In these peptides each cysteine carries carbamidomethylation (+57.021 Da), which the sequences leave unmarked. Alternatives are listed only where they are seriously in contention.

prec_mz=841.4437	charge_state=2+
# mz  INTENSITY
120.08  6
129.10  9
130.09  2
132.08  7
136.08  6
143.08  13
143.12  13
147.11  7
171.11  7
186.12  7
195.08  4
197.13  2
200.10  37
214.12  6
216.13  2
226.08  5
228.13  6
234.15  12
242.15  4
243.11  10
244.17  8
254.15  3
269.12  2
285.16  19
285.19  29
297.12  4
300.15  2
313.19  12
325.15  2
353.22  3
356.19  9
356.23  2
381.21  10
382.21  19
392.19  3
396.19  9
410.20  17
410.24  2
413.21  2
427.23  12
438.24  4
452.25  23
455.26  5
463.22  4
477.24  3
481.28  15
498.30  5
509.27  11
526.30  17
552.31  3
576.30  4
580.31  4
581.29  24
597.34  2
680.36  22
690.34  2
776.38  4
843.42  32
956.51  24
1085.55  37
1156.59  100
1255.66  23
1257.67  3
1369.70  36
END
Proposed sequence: AAGLNVAELYVEAFSK [99%]
Chemical formula: C77H120N18O24
Error: +0.3 ppm
Backbone bonds with an ion: 14 of 15
Taxon: Nematostella vectensis
Residues whose order the peaks leave open: none
Fragment ions: F immonium = 120.08, y1-H2O = 129.10, y1-NH3 = 130.09, Y immonium = 136.08, b2 = 143.08, GL-CO internal = 143.12, y1 = 147.11, GL internal = 171.11, NV-CO internal = 186.12, b3 = 200.10, NV internal = 214.12, y2-H2O = 216.13, LN internal = 228.13, y2 = 234.15, AGL internal = 242.15, GLN internal = 285.16, a4 = 285.19, VAE internal = 300.15, b4 = 313.19, AGLN internal = 356.19, y3 = 381.21, b5-NH3 = 410.20, b5 = 427.23, y4 = 452.25, YVEA internal = 463.22, AELY internal = 477.24, a6 = 498.30, b6-NH3 = 509.27, b6 = 526.30, b7-NH3 = 580.31, y5 = 581.29, b7 = 597.34, y6 = 680.36, y7 = 843.42, y8 = 956.51, y9 = 1085.55, y10 = 1156.59, y11 = 1255.66, y12 = 1369.70

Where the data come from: Taxonomy: Nematostella vectensis. Digestion of the proteins employed trypsin. MS/MS acquired on Q Exactive. The peak lists were processed by MaxQuant, which moves fragments of known charge to their 1+ m/z.